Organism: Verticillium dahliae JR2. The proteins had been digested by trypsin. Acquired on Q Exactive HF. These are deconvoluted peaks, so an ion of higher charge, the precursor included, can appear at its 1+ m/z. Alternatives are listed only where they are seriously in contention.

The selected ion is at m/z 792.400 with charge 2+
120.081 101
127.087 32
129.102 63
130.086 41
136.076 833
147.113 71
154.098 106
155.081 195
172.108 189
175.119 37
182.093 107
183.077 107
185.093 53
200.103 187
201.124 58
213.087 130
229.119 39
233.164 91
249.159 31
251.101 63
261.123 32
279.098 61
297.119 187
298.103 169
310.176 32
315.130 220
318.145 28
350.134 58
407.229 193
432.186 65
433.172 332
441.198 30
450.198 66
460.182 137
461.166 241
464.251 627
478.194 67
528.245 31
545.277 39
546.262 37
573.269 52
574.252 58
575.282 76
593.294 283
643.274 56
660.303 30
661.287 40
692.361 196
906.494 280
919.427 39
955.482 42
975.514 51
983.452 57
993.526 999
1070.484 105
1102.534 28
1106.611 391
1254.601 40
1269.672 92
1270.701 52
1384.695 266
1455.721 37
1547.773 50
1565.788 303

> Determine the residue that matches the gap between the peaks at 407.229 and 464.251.
The distance between the peaks is 57.022, which fits the residue mass of glycine (G), 57.021.

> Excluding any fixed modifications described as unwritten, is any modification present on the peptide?
None.

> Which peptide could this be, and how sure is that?
1. QADYLSLTVEGPYK	almost certain

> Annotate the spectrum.
993.53 -> y9, 136.08 -> immonium Y, 464.25 -> y4, 1106.61 -> y10, 593.29 -> y5, 906.49 -> y8, 1384.70 -> y12, 461.17 -> b4-NH3, 315.13 -> b3, 692.36 -> y6, 155.08 -> internal-GP, 407.23 -> y3, 172.11 -> a2, 200.10 -> b2, 297.12 -> b3-H2O, 298.10 -> b3-NH3, 460.18 -> b4-H2O, 182.09 -> b2-H2O, 183.08 -> b2-NH3, 1269.67 -> y11, 575.28 -> y5-H2O, 147.11 -> y1, 478.19 -> b4, 450.20 -> a4, 129.10 -> y1-H2O, 251.10 -> internal-DY-CO, 279.10 -> internal-DY, 350.13 -> internal-ADY, 201.12 -> internal-LS, 574.25 -> b5-NH3, 573.27 -> b5-H2O, 975.51 -> y9-H2O, 130.09 -> y1-NH3, 661.29 -> b6-NH3, 229.12 -> internal-VE, 261.12 -> internal-PY, 310.18 -> y2, 127.09 -> internal-GP-CO, 660.30 -> b6-H2O, 318.15 -> internal-GPY, 1102.53 -> b10-H2O